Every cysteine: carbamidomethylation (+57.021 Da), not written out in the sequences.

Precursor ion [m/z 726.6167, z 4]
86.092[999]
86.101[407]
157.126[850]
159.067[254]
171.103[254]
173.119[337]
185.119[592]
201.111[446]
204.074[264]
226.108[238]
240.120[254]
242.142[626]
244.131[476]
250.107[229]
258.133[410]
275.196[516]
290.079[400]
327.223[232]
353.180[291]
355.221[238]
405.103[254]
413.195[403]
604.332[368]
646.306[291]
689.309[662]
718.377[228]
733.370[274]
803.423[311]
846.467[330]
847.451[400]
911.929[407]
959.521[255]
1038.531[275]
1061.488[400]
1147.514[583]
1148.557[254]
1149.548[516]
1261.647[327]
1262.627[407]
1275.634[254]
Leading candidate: IASDSLEISQEIDKVSNDILEDVN(+0.98)KK
Confidence: tentative
Fragment assignments:
y_5 604.33
y_6 733.37
y_7 846.47
y_11 1275.63

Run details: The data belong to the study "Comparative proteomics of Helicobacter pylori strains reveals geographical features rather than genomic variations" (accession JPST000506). Sample details: organism: Helicobacter pylori. Enzyme: trypsin.